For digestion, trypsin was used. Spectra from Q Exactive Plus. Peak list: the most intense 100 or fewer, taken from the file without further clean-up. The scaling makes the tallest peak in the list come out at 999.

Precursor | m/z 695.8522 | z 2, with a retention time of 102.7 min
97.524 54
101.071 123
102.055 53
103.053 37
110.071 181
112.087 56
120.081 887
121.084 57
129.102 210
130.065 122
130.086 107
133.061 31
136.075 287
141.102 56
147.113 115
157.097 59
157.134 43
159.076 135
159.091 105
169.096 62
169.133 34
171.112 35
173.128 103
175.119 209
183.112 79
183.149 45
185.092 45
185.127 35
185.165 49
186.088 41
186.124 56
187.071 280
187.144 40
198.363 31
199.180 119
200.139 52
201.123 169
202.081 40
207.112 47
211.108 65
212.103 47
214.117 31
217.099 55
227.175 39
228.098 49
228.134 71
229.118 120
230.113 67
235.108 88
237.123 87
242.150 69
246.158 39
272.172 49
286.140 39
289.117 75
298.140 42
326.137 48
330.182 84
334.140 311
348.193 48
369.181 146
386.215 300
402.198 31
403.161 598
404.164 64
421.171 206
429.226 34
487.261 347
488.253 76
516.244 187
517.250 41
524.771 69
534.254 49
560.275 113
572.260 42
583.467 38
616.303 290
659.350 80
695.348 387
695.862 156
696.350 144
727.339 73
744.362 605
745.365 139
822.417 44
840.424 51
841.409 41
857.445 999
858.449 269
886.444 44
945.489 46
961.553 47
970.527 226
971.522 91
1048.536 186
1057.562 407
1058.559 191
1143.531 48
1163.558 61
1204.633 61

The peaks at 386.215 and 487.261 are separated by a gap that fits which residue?
The interval measures 101.046 and matches threonine (T), residue mass 101.048.

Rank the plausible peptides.
DAFSIIQETPNR
Certainty: 99%

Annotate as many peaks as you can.
y1+: 175.119
y3+: 386.215
y4+: 487.261
y5+: 616.303
y6+: 744.362
y7+: 857.445
y7++: 429.226
y8+: 970.527
y9+: 1057.562
y10+: 1204.633
b2+: 187.071
b3+: 334.140
b4+: 421.171
b5+: 534.254
y6-NH3+: 727.339
y7-NH3+: 840.424
b4-H2O+: 403.161
b5-H2O+: 516.244
a2+: 159.076
int. SI-CO: 173.128
int. SI-H2O: 183.112
int. II-CO: 199.180
int. SI: 201.123
int. FS-CO: 207.112
int. PN: 212.103
int. FS-H2O: 217.099
int. II: 227.175
int. FS: 235.108
int. IQ: 242.150
int. FSI-H2O: 330.182
int. FSI: 348.193
imm(Q): 101.071
imm(E): 102.055
imm(R-NH3): 112.087
imm(F): 120.081
imm(F) isotope: 121.084
b4-H2O+ isotope: 404.164
b5-H2O+ isotope: 517.250
y6+ isotope: 745.365
y7+ isotope: 858.449
y9+ isotope: 1058.559